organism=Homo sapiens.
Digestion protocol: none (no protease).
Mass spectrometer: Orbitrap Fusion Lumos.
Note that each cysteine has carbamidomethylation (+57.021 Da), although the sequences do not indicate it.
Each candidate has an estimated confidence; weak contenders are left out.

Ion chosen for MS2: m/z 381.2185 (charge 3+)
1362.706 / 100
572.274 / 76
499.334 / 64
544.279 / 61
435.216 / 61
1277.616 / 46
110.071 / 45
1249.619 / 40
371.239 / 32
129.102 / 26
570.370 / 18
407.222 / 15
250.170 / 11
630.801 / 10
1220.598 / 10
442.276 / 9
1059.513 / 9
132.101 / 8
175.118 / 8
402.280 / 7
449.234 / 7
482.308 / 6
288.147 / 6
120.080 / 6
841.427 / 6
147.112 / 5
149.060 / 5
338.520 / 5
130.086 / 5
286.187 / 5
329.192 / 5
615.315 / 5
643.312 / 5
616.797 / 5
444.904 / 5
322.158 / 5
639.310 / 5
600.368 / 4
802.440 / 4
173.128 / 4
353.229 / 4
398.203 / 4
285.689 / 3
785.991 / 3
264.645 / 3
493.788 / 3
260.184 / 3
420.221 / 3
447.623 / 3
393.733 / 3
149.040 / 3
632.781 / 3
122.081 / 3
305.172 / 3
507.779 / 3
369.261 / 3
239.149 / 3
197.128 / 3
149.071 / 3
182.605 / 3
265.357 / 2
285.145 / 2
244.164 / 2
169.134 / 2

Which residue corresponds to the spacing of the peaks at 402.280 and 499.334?
The spacing comes out at 97.054. That corresponds to proline (P), residue mass 97.053.

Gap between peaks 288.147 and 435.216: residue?
A residue mass of 147.068, that of phenylalanine (F), matches the observed gap of 147.069.

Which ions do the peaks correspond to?
H immonium = 110.071, F immonium = 120.080, y1-H2O+ = 129.102, y1-NH3+ = 130.086, y1+ = 147.112, internal-PV-CO = 169.134, internal-PV = 197.128, y4++ = 250.170, y5++ = 285.689, y2-NH3+ = 286.187, b2+ = 288.147, b5++ = 322.158, internal-PVR = 353.229, y3+ = 402.280, a3+ = 407.222, b7++ = 420.221, b3+ = 435.216, y4-NH3+ = 482.308, y4+ = 499.334, a4+ = 544.279, y5+ = 570.370, b4+ = 572.274, a5+ = 615.315, b5+ = 643.312

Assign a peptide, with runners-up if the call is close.
RMFHAPVRK - 99%

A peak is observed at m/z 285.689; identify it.
m/z 285.689, ion y5++, the last 5 residues (APVRK), charge 2+.

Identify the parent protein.
Activity-dependent neuroprotector homeobox protein 2 (ADNP2, Q6IQ32), residues 125 to 133.

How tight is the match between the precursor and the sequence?
Theory gives m/z 381.2186; the error is then -0.2 ppm.

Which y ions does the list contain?
y1, y3, y4 and y5.